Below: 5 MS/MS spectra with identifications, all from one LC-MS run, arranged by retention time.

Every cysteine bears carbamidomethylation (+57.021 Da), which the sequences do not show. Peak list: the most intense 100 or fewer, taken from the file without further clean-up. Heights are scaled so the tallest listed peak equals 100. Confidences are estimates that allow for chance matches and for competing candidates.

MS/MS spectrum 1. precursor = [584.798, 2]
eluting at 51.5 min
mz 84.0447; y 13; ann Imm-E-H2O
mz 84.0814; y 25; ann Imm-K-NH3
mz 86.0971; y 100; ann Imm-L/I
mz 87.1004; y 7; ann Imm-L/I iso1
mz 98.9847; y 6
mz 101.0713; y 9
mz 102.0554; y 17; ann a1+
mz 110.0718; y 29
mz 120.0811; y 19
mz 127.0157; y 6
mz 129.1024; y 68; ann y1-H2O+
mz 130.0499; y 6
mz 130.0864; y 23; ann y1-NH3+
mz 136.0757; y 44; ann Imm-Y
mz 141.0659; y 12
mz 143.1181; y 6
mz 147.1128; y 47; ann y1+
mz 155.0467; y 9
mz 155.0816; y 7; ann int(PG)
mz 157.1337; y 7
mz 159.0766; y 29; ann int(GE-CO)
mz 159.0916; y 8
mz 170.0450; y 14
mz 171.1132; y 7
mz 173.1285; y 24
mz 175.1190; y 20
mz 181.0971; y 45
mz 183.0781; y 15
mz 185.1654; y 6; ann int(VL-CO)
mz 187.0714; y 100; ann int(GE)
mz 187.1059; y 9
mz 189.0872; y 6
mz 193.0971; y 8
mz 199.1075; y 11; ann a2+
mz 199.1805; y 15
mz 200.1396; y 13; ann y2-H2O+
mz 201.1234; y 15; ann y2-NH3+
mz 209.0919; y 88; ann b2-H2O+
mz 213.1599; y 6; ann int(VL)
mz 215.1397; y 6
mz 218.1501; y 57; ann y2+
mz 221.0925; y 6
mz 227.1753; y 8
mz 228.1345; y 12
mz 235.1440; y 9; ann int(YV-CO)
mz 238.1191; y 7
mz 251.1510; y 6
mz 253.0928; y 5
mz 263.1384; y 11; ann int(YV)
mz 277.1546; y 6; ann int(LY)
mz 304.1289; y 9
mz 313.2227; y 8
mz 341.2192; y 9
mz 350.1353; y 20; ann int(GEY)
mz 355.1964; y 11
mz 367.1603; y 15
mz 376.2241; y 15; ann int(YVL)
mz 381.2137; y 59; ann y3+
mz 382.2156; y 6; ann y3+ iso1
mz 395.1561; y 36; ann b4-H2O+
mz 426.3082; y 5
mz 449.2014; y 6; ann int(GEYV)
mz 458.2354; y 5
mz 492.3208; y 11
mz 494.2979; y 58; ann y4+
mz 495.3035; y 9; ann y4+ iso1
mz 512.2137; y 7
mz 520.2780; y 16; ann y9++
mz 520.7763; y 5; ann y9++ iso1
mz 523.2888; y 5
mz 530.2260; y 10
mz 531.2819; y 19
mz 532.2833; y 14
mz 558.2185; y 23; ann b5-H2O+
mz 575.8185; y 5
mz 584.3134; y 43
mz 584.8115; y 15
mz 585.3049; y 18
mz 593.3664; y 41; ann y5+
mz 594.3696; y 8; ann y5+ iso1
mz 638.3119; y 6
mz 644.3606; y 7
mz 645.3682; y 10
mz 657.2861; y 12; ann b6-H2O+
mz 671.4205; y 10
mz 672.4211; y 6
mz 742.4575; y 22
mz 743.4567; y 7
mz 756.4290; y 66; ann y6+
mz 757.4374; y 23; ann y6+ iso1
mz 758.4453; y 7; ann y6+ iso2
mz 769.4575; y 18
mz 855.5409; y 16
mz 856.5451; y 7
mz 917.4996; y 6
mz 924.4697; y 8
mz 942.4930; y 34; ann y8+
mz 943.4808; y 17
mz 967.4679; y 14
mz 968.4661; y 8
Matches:
  EPGEYVLYAK, 0.99

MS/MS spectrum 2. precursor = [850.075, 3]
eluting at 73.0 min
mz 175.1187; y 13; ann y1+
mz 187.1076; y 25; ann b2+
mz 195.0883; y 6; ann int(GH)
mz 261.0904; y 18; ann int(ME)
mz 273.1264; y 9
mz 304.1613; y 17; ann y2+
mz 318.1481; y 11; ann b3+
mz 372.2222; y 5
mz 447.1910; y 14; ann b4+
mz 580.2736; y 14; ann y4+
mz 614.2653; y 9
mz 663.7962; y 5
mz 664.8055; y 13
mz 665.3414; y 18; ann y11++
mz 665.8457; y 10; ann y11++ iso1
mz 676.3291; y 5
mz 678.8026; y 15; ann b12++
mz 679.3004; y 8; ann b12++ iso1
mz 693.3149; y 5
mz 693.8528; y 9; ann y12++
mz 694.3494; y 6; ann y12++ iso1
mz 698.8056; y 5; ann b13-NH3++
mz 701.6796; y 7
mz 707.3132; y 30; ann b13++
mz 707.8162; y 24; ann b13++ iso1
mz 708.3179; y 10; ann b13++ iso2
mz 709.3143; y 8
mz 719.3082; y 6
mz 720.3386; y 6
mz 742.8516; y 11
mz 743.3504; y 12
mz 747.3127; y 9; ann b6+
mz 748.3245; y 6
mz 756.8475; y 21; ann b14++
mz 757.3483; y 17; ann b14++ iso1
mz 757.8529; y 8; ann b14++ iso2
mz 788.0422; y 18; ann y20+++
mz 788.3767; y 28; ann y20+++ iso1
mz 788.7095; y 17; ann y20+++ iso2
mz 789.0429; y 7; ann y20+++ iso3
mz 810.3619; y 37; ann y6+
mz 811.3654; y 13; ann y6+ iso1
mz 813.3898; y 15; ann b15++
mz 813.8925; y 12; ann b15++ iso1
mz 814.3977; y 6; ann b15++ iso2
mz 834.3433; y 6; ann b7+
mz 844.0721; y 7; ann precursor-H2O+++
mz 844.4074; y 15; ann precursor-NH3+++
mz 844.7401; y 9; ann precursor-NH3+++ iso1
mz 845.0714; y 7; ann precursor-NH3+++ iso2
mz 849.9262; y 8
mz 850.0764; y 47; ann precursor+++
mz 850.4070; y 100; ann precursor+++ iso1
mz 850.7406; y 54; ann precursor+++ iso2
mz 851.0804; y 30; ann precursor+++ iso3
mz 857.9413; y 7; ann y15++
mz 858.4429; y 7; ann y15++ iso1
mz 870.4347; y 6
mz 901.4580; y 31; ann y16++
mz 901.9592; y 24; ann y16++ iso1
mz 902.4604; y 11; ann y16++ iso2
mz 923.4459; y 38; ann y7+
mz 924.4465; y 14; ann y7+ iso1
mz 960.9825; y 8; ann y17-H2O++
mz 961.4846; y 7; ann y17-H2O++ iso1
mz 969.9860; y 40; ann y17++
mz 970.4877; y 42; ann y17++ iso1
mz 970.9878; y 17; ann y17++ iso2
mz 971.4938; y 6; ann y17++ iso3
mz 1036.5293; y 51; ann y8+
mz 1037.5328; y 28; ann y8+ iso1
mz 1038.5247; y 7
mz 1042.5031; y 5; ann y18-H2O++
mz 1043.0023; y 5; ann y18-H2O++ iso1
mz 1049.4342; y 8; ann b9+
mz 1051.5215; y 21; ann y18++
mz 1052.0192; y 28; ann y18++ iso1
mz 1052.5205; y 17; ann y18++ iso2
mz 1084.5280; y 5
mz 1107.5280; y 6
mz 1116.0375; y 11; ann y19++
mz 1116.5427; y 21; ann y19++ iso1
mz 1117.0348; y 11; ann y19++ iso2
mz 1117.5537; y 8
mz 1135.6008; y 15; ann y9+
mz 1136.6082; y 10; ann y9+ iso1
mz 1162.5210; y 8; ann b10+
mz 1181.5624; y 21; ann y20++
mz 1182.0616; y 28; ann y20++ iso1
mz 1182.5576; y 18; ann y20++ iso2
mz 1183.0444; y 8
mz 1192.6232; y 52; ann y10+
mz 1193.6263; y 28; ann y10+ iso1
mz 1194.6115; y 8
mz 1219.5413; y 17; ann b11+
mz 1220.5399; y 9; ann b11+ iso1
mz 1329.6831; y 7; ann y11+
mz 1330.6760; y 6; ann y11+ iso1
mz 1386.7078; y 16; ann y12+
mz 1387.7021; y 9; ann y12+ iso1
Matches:
  SVMEYHSSQIGHGVLLTEFEER, 0.99

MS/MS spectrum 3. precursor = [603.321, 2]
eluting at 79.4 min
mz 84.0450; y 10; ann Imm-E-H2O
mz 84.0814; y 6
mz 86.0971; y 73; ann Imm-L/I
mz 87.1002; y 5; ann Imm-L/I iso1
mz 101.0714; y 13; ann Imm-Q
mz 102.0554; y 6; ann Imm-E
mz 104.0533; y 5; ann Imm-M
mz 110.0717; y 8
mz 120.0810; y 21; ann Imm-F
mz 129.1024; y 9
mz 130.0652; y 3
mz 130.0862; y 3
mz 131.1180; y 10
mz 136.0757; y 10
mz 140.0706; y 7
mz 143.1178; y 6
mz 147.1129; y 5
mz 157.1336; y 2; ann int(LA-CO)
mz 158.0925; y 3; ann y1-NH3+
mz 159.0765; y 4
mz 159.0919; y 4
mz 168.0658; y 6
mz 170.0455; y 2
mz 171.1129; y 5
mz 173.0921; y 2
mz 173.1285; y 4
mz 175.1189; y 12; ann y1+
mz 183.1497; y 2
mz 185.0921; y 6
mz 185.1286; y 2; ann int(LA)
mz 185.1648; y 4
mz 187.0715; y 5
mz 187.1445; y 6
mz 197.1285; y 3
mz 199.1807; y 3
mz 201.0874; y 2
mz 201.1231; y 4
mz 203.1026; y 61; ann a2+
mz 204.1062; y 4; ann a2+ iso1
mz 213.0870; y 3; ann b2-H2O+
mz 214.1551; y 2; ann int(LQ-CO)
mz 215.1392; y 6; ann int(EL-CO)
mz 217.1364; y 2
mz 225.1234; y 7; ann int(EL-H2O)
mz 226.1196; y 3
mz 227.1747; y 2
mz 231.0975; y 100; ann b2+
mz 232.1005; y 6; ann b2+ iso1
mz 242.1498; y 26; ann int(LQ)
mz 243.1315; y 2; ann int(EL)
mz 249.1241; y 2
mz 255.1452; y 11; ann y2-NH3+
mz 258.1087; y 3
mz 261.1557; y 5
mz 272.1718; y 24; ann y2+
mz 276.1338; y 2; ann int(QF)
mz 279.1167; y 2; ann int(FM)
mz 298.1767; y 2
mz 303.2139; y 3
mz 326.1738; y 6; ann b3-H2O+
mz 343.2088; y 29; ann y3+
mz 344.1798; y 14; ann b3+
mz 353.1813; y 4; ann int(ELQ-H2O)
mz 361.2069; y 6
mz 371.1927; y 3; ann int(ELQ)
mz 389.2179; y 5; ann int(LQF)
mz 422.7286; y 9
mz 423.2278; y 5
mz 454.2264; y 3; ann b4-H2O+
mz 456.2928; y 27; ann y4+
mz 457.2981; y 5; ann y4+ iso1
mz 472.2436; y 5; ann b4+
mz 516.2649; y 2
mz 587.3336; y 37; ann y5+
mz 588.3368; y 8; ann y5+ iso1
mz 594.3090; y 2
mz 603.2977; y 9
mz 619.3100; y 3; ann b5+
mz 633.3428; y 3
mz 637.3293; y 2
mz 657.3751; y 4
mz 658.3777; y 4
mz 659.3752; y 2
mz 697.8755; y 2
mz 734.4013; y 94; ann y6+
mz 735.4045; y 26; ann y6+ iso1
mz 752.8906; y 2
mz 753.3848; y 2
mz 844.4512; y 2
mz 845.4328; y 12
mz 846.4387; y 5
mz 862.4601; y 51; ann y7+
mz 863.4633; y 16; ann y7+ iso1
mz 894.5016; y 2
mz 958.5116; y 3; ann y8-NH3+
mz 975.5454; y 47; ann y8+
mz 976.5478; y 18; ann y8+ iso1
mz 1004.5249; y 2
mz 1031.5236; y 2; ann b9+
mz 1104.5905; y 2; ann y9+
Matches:
  TELQFMLAPR, 0.99

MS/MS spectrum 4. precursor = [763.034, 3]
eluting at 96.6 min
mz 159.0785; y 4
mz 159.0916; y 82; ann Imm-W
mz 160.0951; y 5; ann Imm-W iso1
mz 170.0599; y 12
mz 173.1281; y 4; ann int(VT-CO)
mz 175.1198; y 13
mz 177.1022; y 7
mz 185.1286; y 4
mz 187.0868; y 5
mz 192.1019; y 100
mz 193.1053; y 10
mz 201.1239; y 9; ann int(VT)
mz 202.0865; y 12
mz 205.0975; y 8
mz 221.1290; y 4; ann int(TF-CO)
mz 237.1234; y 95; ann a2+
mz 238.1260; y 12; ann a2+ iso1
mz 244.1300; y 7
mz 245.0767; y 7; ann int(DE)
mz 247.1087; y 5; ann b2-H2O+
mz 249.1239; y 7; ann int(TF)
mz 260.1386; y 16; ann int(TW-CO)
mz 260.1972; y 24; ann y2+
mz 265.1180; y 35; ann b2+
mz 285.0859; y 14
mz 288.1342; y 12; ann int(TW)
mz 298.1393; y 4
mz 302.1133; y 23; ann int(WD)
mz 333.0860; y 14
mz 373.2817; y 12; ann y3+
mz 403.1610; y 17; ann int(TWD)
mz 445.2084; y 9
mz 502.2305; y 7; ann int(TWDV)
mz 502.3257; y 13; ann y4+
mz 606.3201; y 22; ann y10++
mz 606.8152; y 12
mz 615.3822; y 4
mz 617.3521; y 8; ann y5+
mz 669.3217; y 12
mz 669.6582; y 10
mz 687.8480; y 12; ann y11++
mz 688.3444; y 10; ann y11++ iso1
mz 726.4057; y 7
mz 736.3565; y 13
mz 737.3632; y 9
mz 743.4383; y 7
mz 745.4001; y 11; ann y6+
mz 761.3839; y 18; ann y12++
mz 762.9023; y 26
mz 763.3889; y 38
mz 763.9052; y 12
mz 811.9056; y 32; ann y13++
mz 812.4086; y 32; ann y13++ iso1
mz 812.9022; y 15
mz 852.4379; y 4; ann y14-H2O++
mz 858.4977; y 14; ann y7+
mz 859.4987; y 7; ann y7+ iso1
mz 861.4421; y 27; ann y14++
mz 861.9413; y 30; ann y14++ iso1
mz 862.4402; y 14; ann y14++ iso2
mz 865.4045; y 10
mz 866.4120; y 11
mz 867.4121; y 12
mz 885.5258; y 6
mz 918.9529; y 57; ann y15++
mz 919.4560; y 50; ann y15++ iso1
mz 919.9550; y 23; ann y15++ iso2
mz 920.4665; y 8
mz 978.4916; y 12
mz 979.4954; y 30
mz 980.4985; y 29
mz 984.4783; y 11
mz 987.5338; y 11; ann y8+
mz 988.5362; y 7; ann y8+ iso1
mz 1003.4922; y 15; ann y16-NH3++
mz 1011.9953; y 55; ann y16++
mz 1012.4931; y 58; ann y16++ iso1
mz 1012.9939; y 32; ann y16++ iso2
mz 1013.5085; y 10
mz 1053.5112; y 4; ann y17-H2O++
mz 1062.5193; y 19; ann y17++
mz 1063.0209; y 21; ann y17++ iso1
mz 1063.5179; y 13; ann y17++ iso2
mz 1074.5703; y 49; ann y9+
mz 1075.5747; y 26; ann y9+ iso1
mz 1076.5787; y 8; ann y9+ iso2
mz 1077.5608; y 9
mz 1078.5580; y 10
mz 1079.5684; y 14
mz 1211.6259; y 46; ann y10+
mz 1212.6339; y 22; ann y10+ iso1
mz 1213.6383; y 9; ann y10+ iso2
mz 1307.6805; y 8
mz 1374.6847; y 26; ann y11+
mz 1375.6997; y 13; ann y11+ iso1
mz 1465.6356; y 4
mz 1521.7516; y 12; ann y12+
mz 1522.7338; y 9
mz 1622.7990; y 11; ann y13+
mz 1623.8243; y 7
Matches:
  YTWDVTFYHSELQDELLK, 0.99
Likely interfering peptide: GCDLVLEAVFEDR [z=2] - y1+ 175.1198, b3+ 333.0860, y7+ 865.4045, y8+ 978.4916, y9+ 1077.5608

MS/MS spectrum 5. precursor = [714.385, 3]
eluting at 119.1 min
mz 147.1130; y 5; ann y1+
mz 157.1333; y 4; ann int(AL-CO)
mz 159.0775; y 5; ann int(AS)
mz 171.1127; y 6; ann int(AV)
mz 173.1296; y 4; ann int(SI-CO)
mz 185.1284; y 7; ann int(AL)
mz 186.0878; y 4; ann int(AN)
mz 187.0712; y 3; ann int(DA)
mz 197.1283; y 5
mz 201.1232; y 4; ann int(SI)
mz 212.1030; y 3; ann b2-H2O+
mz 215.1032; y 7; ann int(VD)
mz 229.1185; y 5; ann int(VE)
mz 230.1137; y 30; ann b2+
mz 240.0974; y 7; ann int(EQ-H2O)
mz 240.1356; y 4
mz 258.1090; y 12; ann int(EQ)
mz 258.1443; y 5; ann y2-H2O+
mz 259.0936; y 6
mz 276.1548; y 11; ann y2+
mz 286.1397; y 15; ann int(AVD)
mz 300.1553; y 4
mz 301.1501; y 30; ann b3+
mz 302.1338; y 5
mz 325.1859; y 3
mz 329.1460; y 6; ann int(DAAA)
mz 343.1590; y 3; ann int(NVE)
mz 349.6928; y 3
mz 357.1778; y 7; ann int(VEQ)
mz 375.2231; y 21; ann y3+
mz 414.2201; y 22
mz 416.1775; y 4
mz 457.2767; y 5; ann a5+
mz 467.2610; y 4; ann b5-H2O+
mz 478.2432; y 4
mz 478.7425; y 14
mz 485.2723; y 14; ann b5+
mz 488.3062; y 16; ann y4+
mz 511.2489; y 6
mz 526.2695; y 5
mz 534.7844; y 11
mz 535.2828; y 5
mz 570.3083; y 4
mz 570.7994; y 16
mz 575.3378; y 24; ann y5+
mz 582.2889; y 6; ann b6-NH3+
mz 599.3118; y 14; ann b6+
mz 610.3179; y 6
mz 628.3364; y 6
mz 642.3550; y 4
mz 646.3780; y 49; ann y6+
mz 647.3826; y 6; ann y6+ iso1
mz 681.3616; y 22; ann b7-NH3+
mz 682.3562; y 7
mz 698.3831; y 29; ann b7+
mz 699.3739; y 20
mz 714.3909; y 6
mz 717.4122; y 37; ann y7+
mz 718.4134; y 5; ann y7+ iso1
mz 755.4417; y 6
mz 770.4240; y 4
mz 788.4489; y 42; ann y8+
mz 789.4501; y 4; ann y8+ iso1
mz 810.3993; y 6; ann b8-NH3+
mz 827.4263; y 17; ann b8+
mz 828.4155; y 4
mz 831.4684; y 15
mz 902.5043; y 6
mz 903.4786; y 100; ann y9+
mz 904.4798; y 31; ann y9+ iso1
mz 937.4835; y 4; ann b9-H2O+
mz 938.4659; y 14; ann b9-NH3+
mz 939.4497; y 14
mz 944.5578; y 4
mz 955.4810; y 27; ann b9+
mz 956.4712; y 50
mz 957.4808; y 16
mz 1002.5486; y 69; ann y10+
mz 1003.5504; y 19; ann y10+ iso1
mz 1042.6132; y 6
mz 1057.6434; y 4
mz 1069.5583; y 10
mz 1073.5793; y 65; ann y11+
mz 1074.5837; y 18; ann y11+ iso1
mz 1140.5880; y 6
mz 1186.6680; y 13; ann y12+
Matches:
  TQALANVEQIAVDAAASIVEK, 0.99

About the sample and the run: The sample is from Methylocystis hydrogenophila. Sample details: strain: SC2; material: cells. For digestion, trypsin was used. Which instrument? Q Exactive.